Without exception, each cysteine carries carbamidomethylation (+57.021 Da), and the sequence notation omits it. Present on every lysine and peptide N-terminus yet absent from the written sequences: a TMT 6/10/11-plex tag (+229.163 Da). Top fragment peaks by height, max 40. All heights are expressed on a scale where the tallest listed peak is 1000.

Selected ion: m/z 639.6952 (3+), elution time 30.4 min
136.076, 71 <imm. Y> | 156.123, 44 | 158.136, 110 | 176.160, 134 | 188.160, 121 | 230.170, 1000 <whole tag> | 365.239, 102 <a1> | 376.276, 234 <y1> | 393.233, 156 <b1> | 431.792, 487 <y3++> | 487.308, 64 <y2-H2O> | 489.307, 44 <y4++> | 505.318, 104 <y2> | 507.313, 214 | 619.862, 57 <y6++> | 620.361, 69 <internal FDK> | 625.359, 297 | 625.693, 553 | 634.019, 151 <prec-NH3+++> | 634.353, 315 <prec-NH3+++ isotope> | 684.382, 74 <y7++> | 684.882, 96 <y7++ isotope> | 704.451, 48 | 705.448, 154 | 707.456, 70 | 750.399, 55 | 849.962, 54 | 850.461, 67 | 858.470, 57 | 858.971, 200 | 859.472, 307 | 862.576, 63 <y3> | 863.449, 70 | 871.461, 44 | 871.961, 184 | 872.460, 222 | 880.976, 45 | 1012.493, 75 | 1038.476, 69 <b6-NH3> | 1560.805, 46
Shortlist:
1. YR[Deamidated]ENFDKEK	likely
2. YREN[Deamidated]FDKEK	unlikely
Measured neutral mass: 1916.064 Da

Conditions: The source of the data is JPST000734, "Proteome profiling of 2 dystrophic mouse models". The sample comes from Mus musculus. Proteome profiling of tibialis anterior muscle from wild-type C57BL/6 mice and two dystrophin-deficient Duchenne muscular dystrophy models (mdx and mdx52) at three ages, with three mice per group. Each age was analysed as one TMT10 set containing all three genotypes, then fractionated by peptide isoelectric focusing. Sample conditions: strain: C57BL/6 background; material: tibialis anterior muscle; health: mixed: healthy and Duchenne muscular dystrophy models; multiplexed genotypes: wild type, mdx, mdx52 (3 mice each); fraction: IEF fraction 67. The digestion used trypsin. These are HCD spectra acquired on Q Exactive.